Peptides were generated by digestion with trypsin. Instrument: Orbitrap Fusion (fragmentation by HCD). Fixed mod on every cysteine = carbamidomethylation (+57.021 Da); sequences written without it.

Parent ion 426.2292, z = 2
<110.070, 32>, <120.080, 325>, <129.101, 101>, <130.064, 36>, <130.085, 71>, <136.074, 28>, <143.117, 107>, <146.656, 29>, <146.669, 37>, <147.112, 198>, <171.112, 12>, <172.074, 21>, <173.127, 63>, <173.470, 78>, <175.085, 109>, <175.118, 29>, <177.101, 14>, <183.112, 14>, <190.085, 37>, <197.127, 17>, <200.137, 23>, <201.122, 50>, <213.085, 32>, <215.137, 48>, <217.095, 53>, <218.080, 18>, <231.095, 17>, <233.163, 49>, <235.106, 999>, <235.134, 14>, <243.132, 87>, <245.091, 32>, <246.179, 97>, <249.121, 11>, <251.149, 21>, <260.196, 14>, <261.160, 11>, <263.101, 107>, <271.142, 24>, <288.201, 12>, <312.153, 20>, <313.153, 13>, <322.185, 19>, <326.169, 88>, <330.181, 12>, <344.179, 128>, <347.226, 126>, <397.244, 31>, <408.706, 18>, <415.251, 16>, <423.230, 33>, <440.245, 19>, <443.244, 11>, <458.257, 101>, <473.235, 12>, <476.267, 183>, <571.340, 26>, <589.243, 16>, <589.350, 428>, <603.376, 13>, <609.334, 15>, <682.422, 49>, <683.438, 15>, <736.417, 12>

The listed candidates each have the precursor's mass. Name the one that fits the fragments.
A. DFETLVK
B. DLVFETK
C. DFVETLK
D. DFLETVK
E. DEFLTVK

Candidate D, DFLETVK. How many b and y ions match? 5 for A, 2 for B, 5 for C, 7 for D and 4 for E.

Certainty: high
What each peak is:
ion	m/z
y1	147.112
y2	246.179
y3	347.226
y4	476.267
y5	589.350
y6	736.417
b2	263.101
y1-H2O	129.101
y1-NH3	130.085
y4-H2O	458.257
y5-H2O	571.340
b2-H2O	245.091
a2	235.106
int(TV-CO)	173.127
int(TV-H2O)	183.112
int(TV)	201.122
int(ET-H2O)	213.085
int(LE-CO)	215.137
int(ET)	231.095
int(FL-CO)	233.163
int(LE)	243.132
int(FL)	261.160
int(LET-H2O)	326.169
int(LET)	344.179
int(LETV)	443.244
imm(F)	120.080